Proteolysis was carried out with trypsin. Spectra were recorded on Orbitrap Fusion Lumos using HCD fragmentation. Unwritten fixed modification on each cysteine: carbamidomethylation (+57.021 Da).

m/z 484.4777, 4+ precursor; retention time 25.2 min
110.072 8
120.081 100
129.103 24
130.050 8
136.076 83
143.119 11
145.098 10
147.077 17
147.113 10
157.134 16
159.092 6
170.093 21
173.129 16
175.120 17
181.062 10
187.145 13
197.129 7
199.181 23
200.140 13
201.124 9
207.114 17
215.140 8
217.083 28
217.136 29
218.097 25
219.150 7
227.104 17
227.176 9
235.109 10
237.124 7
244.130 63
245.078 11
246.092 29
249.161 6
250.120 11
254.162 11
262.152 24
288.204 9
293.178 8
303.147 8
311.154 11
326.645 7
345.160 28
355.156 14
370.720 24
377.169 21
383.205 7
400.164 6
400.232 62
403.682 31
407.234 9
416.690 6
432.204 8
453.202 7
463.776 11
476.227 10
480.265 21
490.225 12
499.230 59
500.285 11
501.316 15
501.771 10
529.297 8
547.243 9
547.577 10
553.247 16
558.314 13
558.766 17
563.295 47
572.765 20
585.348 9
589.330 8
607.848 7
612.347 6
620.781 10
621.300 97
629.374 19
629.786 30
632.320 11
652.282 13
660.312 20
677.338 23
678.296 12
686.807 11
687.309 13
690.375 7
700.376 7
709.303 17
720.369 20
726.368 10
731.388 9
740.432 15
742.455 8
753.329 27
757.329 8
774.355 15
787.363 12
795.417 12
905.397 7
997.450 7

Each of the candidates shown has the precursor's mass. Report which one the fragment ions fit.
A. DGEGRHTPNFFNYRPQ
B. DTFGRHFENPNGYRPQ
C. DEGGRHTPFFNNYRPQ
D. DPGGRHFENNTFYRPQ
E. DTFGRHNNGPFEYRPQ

Option: C; peptide: DEGGRHTPFFNNYRPQ. The b and y ion matches total 12 for A, 6 for B, 16 for C, 5 for D and 6 for E.

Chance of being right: 99%
Peak assignments: 110.072 is immonium H, 120.081 is immonium F, 130.050 is y1-NH3, 136.076 is immonium Y, 147.077 is y1, 217.083 is a2, 218.097 is b6+++, 227.104 is y2-NH3, 244.130 is y2, 245.078 is b2, 254.162 is internal RP, 326.645 is b6++, 377.169 is b7++, 383.205 is y3-NH3, 400.232 is y3, 416.690 is b8-H2O++, 490.225 is b9-H2O++, 499.230 is b9++, 563.295 is y4, 572.765 is b10++, 620.781 is b11-H2O++, 629.786 is b11++, 652.282 is b6, 660.312 is y5-NH3, 677.338 is y5, 678.296 is b12-NH3++, 686.807 is b12++, 687.309 is b12++ isotope, 753.329 is b7, 774.355 is y6-NH3, 997.450 is b9